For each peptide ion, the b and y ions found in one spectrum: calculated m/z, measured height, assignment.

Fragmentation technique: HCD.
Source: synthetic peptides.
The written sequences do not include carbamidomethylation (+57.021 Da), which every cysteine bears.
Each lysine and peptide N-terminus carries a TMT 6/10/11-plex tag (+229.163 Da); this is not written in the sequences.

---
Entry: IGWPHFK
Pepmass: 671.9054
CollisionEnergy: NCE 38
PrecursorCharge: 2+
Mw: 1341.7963
productMz: [343.254, 376.276, 379.232, 400.276, 410.737, 500.782, 523.344, 586.355, 660.403, 683.408, 757.456, 820.467, 943.535, 967.535, 1000.557]
I: [36, 57, 10, 72, 3, 1, 65, 60, 25, 3, 100, 12, 4, 5, 14]
assignment: ["b1", "y1", "y4^2+", "b2", "b5^2+", "y6^2+", "y2", "b3", "y3", "b4", "y4", "b5", "y5", "b6", "y6"]

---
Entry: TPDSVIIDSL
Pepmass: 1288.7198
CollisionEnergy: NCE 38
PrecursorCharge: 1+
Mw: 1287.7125
productMz: [219.134, 331.218, 334.161, 428.271, 543.298, 630.330, 729.398, 842.482, 955.566, 1070.593]
I: [2, 99, 1, 1, 100, 90, 74, 35, 7, 14]
assignment: ["y2", "b1", "y3", "b2", "b3", "b4", "b5", "b6", "b7", "b8"]

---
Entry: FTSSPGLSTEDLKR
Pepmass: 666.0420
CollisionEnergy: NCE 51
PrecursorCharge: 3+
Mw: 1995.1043
productMz: [175.119, 266.692, 323.234, 377.239, 380.748, 445.269, 478.286, 532.377, 565.318, 624.361, 645.461, 652.350, 672.888, 716.404, 749.403, 760.488, 806.425, 889.530, 919.509, 990.578, 1077.610, 1247.716]
I: [100, 2, 14, 64, 3, 1, 46, 6, 46, 34, 22, 52, 2, 2, 2, 4, 27, 2, 2, 3, 3, 2]
assignment: ["y1", "y2^2+", "y3^2+", "b1", "y4^2+", "y5^2+", "b2", "y2", "b3", "y9^2+", "y3", "b4", "y10^2+", "y11^2+", "b5", "y4", "b6", "y5", "b7", "y6", "y7", "y9"]

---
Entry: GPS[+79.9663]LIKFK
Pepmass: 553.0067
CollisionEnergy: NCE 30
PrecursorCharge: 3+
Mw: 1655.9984
productMz: [287.192, 376.276, 440.805, 497.347, 523.344, 551.243, 553.889, 567.838, 641.372, 685.914, 777.411]
I: [12, 10, 24, 20, 11, 6, 100, 13, 4, 6, 6]
assignment: ["b1", "y1", "y3^2+", "y4^2+", "y2", "b3", "y5^2+", "b6^2+", "b7^2+", "y7^2+", "b5"]

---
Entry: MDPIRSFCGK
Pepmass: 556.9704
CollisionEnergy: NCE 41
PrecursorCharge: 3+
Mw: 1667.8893
productMz: [297.168, 361.211, 376.276, 421.741, 433.297, 465.257, 476.238, 492.268, 548.810, 573.290, 593.328, 597.337, 654.850, 686.374, 740.396, 827.428]
I: [2, 14, 11, 2, 21, 1, 100, 3, 1, 14, 22, 83, 2, 7, 10, 18]
assignment: ["y3^2+", "b1", "y1", "b5^2+", "y2", "b6^2+", "b2", "y6^2+", "y7^2+", "b3", "y3", "y8^2+", "y9^2+", "b4", "y4", "y5"]

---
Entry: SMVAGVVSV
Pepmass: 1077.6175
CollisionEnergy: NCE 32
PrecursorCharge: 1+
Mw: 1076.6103
productMz: [317.202, 448.243, 547.311, 618.348, 675.370, 774.438, 873.507, 960.539]
I: [15, 50, 60, 52, 83, 100, 52, 16]
assignment: ["b1", "b2", "b3", "b4", "b5", "b6", "b7", "b8"]

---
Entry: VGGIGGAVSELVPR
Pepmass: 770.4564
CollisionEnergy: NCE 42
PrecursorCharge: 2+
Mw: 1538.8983
productMz: [175.119, 272.172, 329.239, 371.240, 386.260, 443.282, 464.267, 484.324, 556.366, 613.387, 670.409, 700.399, 741.446, 799.467, 840.514, 870.504, 927.526, 984.547, 1056.589, 1097.631, 1154.653, 1169.673, 1211.674]
I: [51, 100, 54, 31, 28, 55, 15, 56, 26, 23, 49, 9, 93, 5, 29, 6, 27, 27, 50, 5, 7, 11, 41]
assignment: ["y1", "y2", "b1", "y3", "b2", "b3", "y9^2+", "y4", "b4", "b5", "b6", "y6", "b7", "y7", "b8", "y8", "y9", "y10", "b10", "y11", "y12", "b11", "y13"]

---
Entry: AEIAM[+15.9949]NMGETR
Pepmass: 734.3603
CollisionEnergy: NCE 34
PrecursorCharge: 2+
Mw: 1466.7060
productMz: [175.119, 276.167, 301.207, 405.209, 430.250, 462.231, 543.334, 593.271, 614.371, 707.314, 761.406, 854.349, 875.449, 925.387, 1006.490, 1038.471, 1063.511, 1167.513, 1192.554, 1293.602]
I: [36, 100, 34, 2, 61, 9, 31, 5, 31, 9, 5, 2, 4, 4, 2, 4, 2, 2, 6, 1]
assignment: ["y1", "y2", "b1", "y3", "b2", "y4", "b3", "y5", "b4", "y6", "b5", "y7", "b6", "y8", "b7", "y9", "b8", "y10", "b9", "b10"]

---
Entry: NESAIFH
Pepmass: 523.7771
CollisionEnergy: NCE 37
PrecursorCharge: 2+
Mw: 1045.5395
productMz: [156.077, 303.145, 344.213, 416.229, 473.256, 560.288, 631.325, 744.409, 891.477]
I: [72, 17, 4, 1, 10, 29, 100, 54, 13]
assignment: ["y1", "y2", "b1", "y3", "b2", "b3", "b4", "b5", "b6"]

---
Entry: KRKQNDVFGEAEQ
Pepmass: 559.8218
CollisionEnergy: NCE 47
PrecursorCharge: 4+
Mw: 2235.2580
productMz: [147.076, 294.218, 372.268, 410.287, 448.301, 486.643, 519.666, 568.689, 587.696, 630.710, 654.389, 671.948, 729.461, 778.996, 852.530, 881.041, 945.562]
I: [57, 2, 1, 1, 4, 100, 10, 9, 15, 10, 1, 2, 38, 4, 5, 5, 4]
assignment: ["y1", "b1^2+", "b2^2+", "b4^3+", "b5^3+", "b6^3+", "b7^3+", "b8^3+", "b9^3+", "b10^3+", "b11^3+", "b5^2+", "b6^2+", "b7^2+", "b8^2+", "b9^2+", "b10^2+"]

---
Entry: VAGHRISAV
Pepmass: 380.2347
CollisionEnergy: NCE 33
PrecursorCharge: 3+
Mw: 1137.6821
productMz: [118.086, 189.123, 276.155, 297.682, 329.239, 341.703, 375.732, 400.276, 432.274, 457.297, 475.790, 511.309, 545.341, 594.356, 682.399, 739.421, 810.458]
I: [37, 8, 1, 4, 20, 5, 61, 15, 12, 24, 100, 48, 13, 7, 3, 2, 2]
assignment: ["y1", "y2", "y3", "b4^2+", "b1", "y6^2+", "b5^2+", "b2", "b6^2+", "b3", "b7^2+", "b8^2+", "y5", "b4", "y6", "y7", "y8"]

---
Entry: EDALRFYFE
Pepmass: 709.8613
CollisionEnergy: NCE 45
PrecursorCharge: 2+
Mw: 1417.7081
productMz: [148.060, 295.129, 359.213, 407.735, 458.192, 473.245, 474.240, 481.269, 545.277, 562.801, 605.261, 658.361, 761.362, 874.446, 945.483, 1060.510]
I: [15, 27, 26, 27, 3, 8, 100, 3, 100, 3, 2, 37, 7, 3, 32, 7]
assignment: ["y1", "y2", "b1", "b5^2+", "y3", "y7^2+", "b2", "b6^2+", "b3", "b7^2+", "y4", "b4", "y5", "y6", "y7", "y8"]